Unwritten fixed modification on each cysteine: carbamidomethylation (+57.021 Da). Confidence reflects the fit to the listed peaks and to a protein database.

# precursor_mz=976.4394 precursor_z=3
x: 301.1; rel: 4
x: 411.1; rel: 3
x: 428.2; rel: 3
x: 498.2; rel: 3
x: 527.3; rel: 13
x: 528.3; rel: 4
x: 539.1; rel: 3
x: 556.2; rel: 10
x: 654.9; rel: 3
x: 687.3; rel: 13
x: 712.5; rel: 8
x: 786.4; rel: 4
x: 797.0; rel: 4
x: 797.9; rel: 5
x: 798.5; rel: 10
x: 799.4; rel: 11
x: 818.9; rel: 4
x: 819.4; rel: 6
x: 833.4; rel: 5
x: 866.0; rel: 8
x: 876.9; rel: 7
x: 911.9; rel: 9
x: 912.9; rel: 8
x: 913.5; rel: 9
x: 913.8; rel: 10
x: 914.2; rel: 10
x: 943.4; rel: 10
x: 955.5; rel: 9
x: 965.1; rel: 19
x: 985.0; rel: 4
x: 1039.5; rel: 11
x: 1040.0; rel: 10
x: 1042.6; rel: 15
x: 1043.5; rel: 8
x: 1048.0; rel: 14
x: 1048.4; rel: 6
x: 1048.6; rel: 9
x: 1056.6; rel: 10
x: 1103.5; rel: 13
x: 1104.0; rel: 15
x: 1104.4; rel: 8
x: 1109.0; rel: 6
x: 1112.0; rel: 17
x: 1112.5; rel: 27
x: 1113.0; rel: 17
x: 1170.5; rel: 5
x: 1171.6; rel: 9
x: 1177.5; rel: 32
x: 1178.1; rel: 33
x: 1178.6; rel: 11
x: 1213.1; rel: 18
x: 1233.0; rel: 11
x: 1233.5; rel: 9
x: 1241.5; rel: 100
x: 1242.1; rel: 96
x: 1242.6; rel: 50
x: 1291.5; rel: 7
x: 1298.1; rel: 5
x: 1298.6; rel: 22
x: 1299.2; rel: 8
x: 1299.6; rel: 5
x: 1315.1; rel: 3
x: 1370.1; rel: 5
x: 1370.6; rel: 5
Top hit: GMGSLGAMQQGSADRYFQENSANPEGPK
Chance of being right: 99%
Molecular formula: C121H187N37O44S2 | Theoretical neutral mass: 2926.2974 Da | Precursor mass error: -0.4 ppm | Bonds covered: 17 of 27 | From protein: Inosine-5'-monophosphate dehydrogenase (guaB, A0A1E7YKA4) | Organism: Acidithiobacillus caldus
Ions assigned: 301.1 -> y3; 428.2 -> b5-H2O; 527.3 -> y5; 528.3 -> y5 13C; 556.2 -> b7-H2O; 687.3 -> b8-H2O; 712.5 -> y7; 797.0 -> b16-H2O^2; 799.4 -> y8; 818.9 -> y14^2; 833.4 -> b9; 866.0 -> y24^3; 911.9 -> y16^2; 913.5 -> y9; 943.4 -> b18^2 or b10-H2O; 955.5 -> y17^2; 1042.6 -> y10; 1043.5 -> y10 13C; 1048.0 -> y19^2; 1112.5 -> y20^2; 1170.5 -> y11; 1177.5 -> y21^2; 1213.1 -> y22^2; 1241.5 -> y23^2; 1291.5 -> b14; 1298.1 -> y24^2; 1370.1 -> y26^2

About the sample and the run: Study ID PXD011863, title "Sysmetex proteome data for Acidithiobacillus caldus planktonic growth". The sample comes from Acidithiobacillus caldus. Conditions of this sample: material: planktonic cells. Peptides were produced with trypsin as the protease. The peptides were measured on LTQ Orbitrap Elite. Fragment tolerance: 0.5 m/z.